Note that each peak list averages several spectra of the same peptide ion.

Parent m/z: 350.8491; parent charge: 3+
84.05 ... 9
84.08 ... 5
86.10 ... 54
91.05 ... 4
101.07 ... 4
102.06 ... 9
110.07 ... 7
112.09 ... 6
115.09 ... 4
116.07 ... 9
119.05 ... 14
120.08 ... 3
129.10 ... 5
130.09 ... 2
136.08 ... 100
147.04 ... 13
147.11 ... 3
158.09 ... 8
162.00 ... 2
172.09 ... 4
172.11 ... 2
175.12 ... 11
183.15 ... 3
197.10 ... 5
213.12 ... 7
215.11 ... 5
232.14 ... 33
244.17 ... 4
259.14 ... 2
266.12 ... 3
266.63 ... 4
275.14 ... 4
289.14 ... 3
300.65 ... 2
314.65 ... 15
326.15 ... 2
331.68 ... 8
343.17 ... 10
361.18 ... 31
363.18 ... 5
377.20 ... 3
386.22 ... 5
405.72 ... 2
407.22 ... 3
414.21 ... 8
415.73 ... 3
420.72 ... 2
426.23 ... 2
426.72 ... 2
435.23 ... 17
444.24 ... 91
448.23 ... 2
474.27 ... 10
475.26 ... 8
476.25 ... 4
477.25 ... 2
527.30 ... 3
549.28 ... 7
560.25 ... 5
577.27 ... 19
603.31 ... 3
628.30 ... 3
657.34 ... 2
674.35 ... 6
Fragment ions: y1 +R = 175.12 | y2 +G = 232.14 | y3 +E = 361.18 | y4 +I = 474.27 | y5 +E = 603.31 | y6 +A = 674.35 | y7++ +R = 415.73 | y8++ +G = 444.24 | b3 +YGR = 377.20 | b4 +A = 448.23 | b5 +E = 577.27 | b5++ = 289.14 | y1-NH3 = 158.09 | y2-NH3 = 215.11 | y3-H2O = 343.17 | y3-H2O++ = 172.09 | y7-NH3++ = 407.22 | y8-H2O++ = 435.23 | b5-NH3 = 560.25 | a5 = 549.28 | int. GRAE = 414.21 | immonium E-H2O = 84.05 | immonium L/I = 86.10 | immonium E = 102.06 | immonium R-NH3 = 112.09 | immonium Y = 136.08
Interpretation: YGRAEIEGR, high, 99%
PTMs: none | Elemental formula: C44H71N15O15 | Bond coverage: 8 of 8 | Protein's organism: Escherichia coli | Stretches of unproven order: none

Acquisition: Taxonomy: Escherichia coli. The fragmentation method was HCD.